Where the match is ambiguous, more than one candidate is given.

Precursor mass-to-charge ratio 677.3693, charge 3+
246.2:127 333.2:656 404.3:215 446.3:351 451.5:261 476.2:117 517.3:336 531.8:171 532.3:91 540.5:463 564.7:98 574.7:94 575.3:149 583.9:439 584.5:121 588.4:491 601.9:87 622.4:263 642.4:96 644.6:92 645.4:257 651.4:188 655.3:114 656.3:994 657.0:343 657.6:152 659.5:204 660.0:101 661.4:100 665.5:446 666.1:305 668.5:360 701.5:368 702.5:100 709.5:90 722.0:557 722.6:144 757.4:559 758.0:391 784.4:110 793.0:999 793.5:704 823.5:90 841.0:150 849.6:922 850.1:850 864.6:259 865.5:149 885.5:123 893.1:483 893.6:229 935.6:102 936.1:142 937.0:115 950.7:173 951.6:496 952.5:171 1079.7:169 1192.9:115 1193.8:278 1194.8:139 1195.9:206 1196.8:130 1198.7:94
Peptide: (tmtpro)-VAFSNQQSYIAAISAR, 99%
PTMs: a TMTpro tag on the N-terminus
Elemental formula: C84[13C]7H145N23[15N]2O27
Error: -2.8 ppm
Intensity explained: 51%
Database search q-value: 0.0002
Residues whose order the peaks leave open: A2-F3, Q7-S8, A15-R16
Annotated peaks:
mz,ion
246.2,y2+
333.2,y3+
446.3,y4+
517.3,y5+
588.4,y6+
701.5,y7+
864.6,y8+
540.5,y10++
661.4,y12++
404.3,b1+
622.4,b3+
709.5,b4+
823.5,b5+
583.9,b8++
665.5,b9++
722.0,b10++
757.4,b11++
793.0,b12++
849.6,b13++
893.1,b14++
951.6,y9+ or b6+
1079.7,y10+ or b7+
702.5,y7+ 13C
865.5,y8+ 13C

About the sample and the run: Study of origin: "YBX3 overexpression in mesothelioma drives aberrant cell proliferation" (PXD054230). This sample is of Homo sapiens origin. The sample: material: cultured cells; extract: OOPS interface (RNA-bound proteins); mixed conditions: mesothelioma patient-derived cell lines 7T, 8T, 13T and healthy primary control cells. Proteins were digested with trypsin. Precursors were fragmented using CID; instrument: Orbitrap Fusion Lumos. The fragment scans are low resolution (about ±0.5 m/z).